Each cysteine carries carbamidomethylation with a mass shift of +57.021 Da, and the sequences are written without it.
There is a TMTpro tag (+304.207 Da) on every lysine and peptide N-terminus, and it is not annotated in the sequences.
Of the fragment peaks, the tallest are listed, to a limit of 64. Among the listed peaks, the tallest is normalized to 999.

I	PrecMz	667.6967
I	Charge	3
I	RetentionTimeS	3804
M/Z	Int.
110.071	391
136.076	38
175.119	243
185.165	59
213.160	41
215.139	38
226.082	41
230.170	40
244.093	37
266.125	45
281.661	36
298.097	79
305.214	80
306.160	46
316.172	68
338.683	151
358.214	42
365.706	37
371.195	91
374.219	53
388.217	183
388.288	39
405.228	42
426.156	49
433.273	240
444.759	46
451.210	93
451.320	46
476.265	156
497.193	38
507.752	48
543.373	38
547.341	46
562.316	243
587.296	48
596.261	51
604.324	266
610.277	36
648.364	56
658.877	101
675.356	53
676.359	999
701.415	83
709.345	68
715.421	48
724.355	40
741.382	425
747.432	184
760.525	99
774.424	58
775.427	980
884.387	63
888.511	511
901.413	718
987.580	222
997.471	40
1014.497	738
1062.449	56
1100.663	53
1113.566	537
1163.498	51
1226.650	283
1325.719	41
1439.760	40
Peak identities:
- 175.12: y1 +R
- 306.16: y2 +M
- 405.23: y3 +V
- 476.27: y4 +A
- 604.32: y5 +Q
- 741.38: y6 +H
- 371.20: y6++
- 901.41: y7 +C
- 451.21: y7++
- 1014.50: y8 +I
- 507.75: y8++
- 1113.57: y9 +V
- 1226.65: y10 +L
- 1325.72: y11 +V
- 1439.76: y12 +N
- 433.27: b1 +Q
- 562.32: b2 +E
- 676.36: b3 +N
- 775.43: b4 +V
- 888.51: b5 +L
- 987.58: b6 +V
- 1100.66: b7 +I
- 587.30: y5-NH3
- 724.36: y6-NH3
- 884.39: y7-NH3
- 997.47: y8-NH3
- 648.36: a3
- 747.43: a4
- 185.17: int. VL-CO
- 213.16: int. VL
- 226.08: int. EN-H2O
- 244.09: int. EN
- 266.13: int. HQ
- 298.10: int. CH
- 426.16: int. CHQ
- 497.19: int. CHQA
- 110.07: imm(H)
- 305.21: whole tag
Leading candidate: QENVLVICHQAVMR - 99%
Mods: only the fixed ones | Calculated mass: 2000.0620 Da | Mass error: +3.1 ppm | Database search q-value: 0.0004 | Residues the ladder does not order: none

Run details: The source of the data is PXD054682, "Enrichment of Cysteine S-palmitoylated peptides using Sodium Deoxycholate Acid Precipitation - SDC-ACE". The study's record names Acyrthosiphon pisum and Mus musculus. The sample: material: tissue membrane protein fraction (pooled TMT mix of six tissues); tmt channels: kidney, heart, brain, liver, brown adipose tissue, white adipose tissue (2 replicates each), tissue mixture; extract: SDC-ACE enriched de-palmitoylated peptides; method: TMTpro labelling, high pH RP fractionation, Orbitrap Exploris 480, HCD; fraction: high pH fraction 04. Protein cleavage by trypsin. Ion dissociation was performed by HCD.